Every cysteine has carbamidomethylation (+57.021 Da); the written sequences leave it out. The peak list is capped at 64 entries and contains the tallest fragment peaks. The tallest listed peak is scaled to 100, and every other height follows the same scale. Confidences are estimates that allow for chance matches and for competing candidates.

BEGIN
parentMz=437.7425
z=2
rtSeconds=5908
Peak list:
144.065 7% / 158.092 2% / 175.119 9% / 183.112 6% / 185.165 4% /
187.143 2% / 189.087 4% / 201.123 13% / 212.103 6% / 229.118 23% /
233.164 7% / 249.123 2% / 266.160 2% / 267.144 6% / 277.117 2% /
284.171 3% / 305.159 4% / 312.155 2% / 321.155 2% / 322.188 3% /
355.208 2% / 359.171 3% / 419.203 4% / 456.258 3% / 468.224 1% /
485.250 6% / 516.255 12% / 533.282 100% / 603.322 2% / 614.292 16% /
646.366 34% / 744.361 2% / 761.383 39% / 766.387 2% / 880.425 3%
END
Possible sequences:
1. IDIPNFR - very strong, 99%
PTMs: none
Monoisotopic mass: 873.4709 Da
Precursor mass error: -0.5 ppm
Matched intensity: 66%
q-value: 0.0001
Precursor neutral mass: 873.470 Da
Assigned peaks: y1 at 175.119; y2 at 322.188; y4 at 533.282; y4^2+ at 267.144; y5 at 646.366; b2 at 229.118; y1-NH3 at 158.092; y2-NH3 at 305.159; y3-NH3 at 419.203; y4-NH3 at 516.255; y6-NH3 at 744.361; a2 at 201.123; internal PN at 212.103; internal PNF at 359.171

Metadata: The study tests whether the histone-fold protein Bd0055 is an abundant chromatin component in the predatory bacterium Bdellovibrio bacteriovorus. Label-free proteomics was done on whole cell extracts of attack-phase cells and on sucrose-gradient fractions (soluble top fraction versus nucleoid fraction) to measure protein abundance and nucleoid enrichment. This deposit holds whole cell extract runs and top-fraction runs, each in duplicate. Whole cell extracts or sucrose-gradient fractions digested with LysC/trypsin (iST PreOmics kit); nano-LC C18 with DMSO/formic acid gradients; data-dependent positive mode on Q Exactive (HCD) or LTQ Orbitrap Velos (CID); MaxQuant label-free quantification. Recorded for this sample: organism: Bdellovibrio bacteriovorus; material: cells; extract: whole cell extract; method: Q Exactive, HCD, 120 min gradient. Protein digestion was performed with trypsin. The data were collected using HCD fragmentation.